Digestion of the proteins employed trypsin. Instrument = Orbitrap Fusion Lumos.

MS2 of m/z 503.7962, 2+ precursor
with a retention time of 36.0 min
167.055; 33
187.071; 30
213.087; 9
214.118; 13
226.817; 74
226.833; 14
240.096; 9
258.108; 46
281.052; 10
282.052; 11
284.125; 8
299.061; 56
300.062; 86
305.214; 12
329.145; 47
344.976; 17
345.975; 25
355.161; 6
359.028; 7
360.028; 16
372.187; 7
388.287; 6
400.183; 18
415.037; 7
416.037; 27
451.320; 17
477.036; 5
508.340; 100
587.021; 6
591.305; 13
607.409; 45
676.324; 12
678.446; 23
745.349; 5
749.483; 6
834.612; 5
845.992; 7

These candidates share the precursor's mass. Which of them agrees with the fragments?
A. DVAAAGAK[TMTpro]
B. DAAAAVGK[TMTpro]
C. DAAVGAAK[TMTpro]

The answer is B. b and y ions matched to peaks: 1 for A, 9 for B and 4 for C.

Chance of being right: 99%
Peak labels: 451.320 [y1] | 508.340 [y2] | 607.409 [y3] | 678.446 [y4] | 749.483 [y5] | 187.071 [b2] | 258.108 [b3] | 329.145 [b4] | 400.183 [b5] | 240.096 [b3-H2O] | 372.187 [a5] | 214.118 [int(AAA)] | 305.214 [intact tag]